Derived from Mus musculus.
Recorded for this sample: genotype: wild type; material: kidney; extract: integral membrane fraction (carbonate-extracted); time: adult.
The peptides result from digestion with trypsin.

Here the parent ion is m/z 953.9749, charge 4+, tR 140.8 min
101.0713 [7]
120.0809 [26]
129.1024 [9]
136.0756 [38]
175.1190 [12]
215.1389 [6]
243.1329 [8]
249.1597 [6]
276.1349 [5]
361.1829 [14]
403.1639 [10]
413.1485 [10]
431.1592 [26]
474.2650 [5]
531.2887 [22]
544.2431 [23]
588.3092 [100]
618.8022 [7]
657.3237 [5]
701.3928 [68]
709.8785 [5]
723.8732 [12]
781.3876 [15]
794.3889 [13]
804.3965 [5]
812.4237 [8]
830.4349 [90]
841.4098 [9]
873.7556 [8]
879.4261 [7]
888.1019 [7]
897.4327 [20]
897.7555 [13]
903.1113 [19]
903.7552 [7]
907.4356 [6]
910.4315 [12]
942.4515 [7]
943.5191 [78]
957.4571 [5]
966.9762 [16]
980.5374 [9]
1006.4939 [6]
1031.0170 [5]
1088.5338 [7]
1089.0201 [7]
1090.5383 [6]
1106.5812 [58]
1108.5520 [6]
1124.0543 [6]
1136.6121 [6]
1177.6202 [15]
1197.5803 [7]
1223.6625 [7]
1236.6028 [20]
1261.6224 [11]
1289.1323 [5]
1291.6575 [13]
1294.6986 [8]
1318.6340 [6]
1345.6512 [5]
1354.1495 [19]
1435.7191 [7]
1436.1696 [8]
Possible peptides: {"C(pyrocam)SSILLHGKEQPLDEELKDAFQNAYLELGGLGER": 0.70}
Peak labels:
588.3092  y6
830.4349  y8
943.5191  y9
701.3928  y7
1106.5812  y10
136.0756  imm Y
120.0809  imm F
431.1592  b4
544.2431  b5
531.2887  y5
1236.6028  b11
1354.1495  b24++
903.1113  b24+++
966.9762  b17++
1177.6202  y11
781.3876  b14++
361.1829  y3
1291.6575  y12
794.3889  b7
723.8732  b13++
175.1190  y1
910.4315  b16++
1261.6224  b22++
403.1639  a4
413.1485  b4-H2O
841.4098  b22+++
243.1329  int EL
812.4237  y8-H2O
879.4261  b23+++
1088.5338  b19++
1197.5803  b21++
618.8022  b11++
101.0713  imm Q
1124.0543  b20++
1108.5520  b10
1318.6340  b23++
215.1389  int EL-CO
1090.5383  y29+++
1031.0170  b18++
276.1349  int FQ
1289.1323  y23++
474.2650  y4
1345.6512  b24-NH3++
657.3237  b6
957.4571  b25+++